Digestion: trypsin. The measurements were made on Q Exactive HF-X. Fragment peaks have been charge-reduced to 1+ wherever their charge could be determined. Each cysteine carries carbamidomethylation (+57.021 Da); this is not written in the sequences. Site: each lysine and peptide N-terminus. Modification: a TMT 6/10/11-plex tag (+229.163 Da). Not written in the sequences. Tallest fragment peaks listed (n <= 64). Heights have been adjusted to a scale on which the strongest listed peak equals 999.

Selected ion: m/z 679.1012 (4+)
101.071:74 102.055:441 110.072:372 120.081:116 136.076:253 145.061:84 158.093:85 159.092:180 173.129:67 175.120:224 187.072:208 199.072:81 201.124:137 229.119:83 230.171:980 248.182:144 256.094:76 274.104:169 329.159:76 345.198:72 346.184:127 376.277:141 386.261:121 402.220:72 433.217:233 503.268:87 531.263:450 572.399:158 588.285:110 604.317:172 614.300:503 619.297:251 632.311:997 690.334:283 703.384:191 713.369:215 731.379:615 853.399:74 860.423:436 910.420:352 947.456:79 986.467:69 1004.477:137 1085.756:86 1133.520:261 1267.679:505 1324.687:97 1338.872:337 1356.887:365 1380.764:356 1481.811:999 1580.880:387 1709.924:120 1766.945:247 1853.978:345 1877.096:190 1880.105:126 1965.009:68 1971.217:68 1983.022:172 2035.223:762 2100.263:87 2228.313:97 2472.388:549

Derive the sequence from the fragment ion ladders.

The precursor ion (m/z 679.1012, charge 4+) has a neutral mass of 2712.376 Da.

y series (read from the C-terminus; start 19.018, water plus a proton):
y1 175.120: +156.102 = R
y ion 346.184: +171.064 = a gap, perhaps G + N
y ion 433.217: +87.033 = S
y ion 619.297: +186.080 = W
y ion 690.334: +71.037 = A
y ion 853.399: +163.065 = Y
y ion 910.420: +57.021 = G
y ion 1267.679: +357.259 = K(+229.16)
y ion 1380.764: +113.085 = L/I
y ion 1481.811: +101.047 = T
y ion 1580.880: +99.069 = V
y ion 1709.924: +129.044 = E
y ion 1766.945: +57.021 = G
y ion 1853.978: +87.033 = S
y ion 1983.022: +129.044 = E
Step from the last y ion to MH+: 730.36 = a gap (residues unknown)

Starting from a proton (1.007), the b series reads from the N-terminus:
b1 345.198: +344.191 = D with the terminal +229.16
b2 402.220: +57.022 = G
b3 531.263: +129.043 = E
b4 632.311: +101.048 = T
b5 731.379: +99.068 = V
b6 860.423: +129.044 = E
b7 947.456: +87.033 = S
b8 1004.477: +57.021 = G
b9 1133.520: +129.043 = E

Putting the steps together: DGETVESGEVTLKGYAWS[gap 171.064]R. This is not a full sequence. L stands for leucine or isoleucine, which have the same mass.

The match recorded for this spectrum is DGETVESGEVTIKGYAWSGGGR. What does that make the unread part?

171.064: GGG, 171.064 by calculation
Total: 2712.376 Da calculated, 2712.376 Da from the precursor.

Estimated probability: 0.99
Matched peaks: 1481.81 [y12]; 632.31 [b4]; 230.17 [tag ion]; 731.38 [b5]; 1267.68 [y10]; 614.30 [b4-18]; 531.26 [b3]; 102.06 [immonium E]; 860.42 [b6]; 1580.88 [y13]; 1380.76 [y11]; 910.42 [y9]; 1853.98 [y16]; 690.33 [y7]; 1133.52 [b9]; 136.08 [immonium Y]; 619.30 [y6]; 1766.95 [y15]; 433.22 [y5]; 175.12 [y1]; 713.37 [b5-18]; 187.07 [GE internal]; 703.38 [a5]; 159.09 [immonium W]; 1983.02 [y17]; 604.32 [a4]; 274.10 [ESG internal]; 572.40 [TIK internal]; 1004.48 [b8]; 201.12 [TV internal]; 346.18 [y4]; 1709.92 [y14]; 503.27 [a3]; 158.09 [y1-17]; 145.06 [SG internal]; 229.12 [VE internal]; 947.46 [b7]; 329.16 [y4-17]; 256.09 [ESG-18 internal]; 853.40 [y8]; 345.20 [b1]; 402.22 [b2]; 986.47 [b8-18]; 1965.01 [y17-18]; 173.13 [TV-28 internal]